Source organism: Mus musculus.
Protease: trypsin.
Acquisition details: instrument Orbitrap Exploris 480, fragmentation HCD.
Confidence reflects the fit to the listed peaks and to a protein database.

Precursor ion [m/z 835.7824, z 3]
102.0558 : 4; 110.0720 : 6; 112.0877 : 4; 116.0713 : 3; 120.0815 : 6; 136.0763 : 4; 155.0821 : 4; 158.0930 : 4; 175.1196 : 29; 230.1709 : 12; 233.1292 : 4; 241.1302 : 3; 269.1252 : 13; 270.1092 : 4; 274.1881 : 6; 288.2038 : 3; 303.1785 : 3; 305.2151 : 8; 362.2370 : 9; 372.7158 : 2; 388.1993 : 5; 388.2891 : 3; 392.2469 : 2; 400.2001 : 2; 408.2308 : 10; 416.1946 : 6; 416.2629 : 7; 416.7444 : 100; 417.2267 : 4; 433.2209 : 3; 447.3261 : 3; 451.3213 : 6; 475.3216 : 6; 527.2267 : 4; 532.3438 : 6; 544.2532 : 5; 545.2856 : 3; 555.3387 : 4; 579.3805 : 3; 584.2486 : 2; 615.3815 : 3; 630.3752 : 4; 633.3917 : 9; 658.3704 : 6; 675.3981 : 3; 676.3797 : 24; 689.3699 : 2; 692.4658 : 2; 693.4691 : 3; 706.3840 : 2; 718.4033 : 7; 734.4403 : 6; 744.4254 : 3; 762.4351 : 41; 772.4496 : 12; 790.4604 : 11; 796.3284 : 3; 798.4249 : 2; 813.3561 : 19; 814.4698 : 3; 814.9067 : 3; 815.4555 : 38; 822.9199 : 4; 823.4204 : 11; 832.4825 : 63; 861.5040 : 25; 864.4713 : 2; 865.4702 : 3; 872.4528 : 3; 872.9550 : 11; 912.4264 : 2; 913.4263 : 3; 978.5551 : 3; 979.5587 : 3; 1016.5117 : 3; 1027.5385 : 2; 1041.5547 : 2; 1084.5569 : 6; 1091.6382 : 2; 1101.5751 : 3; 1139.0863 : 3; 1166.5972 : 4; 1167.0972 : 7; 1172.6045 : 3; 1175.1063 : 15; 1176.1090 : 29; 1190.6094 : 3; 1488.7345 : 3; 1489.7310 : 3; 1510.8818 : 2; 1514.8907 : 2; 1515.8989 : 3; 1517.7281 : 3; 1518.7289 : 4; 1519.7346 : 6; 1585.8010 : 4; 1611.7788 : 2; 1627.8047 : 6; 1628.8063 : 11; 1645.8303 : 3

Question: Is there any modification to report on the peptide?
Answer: Yes. Modification(s): a TMTpro tag on the N-terminus.

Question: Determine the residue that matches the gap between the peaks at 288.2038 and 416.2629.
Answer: Delta = 128.0591; match: glutamine (Q) (residue mass 128.0586).

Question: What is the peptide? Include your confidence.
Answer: [+304.2071]-GLGTEVPGNFQGPDPYRQLR
Estimated probability: 99%

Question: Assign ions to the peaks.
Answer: imm. E = 102.0558; imm. R-NH3 = 112.0877; imm. F = 120.0815; imm. Y = 136.0763; internal PG = 155.0821; y1-NH3 = 158.0930; y1 = 175.1196; internal PGN = 269.1252; internal GPD = 270.1092; y2 = 288.2038; whole tag = 305.2151; b1 = 362.2370; y6-NH3++ = 408.2308; internal PGNF = 416.1946; y3 = 416.2629; y6++ = 416.7444; internal PYR = 417.2267; a2 = 447.3261; b2 = 475.3216; b3 = 532.3438; internal PGNFQ = 544.2532; internal PYRQ = 545.2856; y4-NH3 = 555.3387; b4-H2O = 615.3815; b4 = 633.3917; internal PYRQL = 658.3704; y5-NH3 = 718.4033; a5 = 734.4403; b5-H2O = 744.4254; b5 = 762.4351; y6-NH3 = 815.4555; y14++ = 822.9199; y6 = 832.4825; b6 = 861.5040; y15++ = 872.4528; y8-NH3 = 1027.5385; y9-NH3 = 1084.5569; y9 = 1101.5751; y14-NH3 = 1627.8047; y14-NH3 13C = 1628.8063